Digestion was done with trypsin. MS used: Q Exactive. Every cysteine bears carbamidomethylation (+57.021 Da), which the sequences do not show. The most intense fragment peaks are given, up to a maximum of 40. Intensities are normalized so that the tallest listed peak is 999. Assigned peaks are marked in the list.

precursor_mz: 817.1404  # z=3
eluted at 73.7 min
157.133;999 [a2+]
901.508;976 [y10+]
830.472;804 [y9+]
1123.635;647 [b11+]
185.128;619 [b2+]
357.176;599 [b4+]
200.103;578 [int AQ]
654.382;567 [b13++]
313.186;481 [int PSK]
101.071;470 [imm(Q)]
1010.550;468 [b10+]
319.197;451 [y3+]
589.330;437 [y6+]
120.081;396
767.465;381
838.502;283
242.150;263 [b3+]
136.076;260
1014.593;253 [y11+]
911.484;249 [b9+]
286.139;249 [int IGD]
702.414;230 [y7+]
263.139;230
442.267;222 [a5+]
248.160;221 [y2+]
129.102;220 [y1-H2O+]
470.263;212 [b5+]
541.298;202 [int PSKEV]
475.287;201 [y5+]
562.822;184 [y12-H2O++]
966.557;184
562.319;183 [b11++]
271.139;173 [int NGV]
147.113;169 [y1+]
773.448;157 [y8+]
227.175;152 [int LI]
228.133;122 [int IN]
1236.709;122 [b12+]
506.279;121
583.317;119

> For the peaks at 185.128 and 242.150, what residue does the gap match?
It works out to 57.022, which fits glycine (G) (residue mass 57.021).

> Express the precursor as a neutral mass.
The neutral mass is 2448.399 Da, from (m/z − 1.00728) × 3.

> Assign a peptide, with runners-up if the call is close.
AIGDLPSKEVLIAQIAGAINGVATK (confident)

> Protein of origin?
Large ribosomal subunit protein uL10 (rplJ, Q31QK5), residues 126 to 150.

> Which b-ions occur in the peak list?
b2, b3, b4, b5, b9, b10, b11, b12 and b13.

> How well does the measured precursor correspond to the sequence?
By calculation the m/z is 817.1390, which means an error of +1.7 ppm.

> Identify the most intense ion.
Identity of m/z 157.133: a2+ - the first 2 residues (AI), charge 1+, minus CO.